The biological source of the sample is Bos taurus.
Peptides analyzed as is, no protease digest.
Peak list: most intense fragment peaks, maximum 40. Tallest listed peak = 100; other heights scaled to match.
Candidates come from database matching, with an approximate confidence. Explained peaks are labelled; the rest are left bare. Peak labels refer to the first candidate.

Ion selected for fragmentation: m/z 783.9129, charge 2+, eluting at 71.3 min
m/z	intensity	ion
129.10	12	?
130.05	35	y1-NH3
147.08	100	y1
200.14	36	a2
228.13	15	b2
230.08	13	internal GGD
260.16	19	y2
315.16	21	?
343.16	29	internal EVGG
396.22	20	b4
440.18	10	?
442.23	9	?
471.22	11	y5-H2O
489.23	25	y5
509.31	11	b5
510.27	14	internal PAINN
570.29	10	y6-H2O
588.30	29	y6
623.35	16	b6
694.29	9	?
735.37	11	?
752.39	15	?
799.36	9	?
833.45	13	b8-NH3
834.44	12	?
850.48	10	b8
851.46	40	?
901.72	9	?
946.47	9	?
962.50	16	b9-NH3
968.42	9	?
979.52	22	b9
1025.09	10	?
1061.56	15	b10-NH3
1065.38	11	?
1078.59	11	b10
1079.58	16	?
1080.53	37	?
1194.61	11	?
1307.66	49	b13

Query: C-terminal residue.
The residue is glutamine (Q).

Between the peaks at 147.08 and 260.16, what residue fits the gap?
The residue mass of leucine or isoleucine (L/I) is 113.08, which matches the gap of 113.08.

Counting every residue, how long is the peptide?
Residues: 15.

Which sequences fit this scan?
1. NLPAINNLEVGGDIQ	confident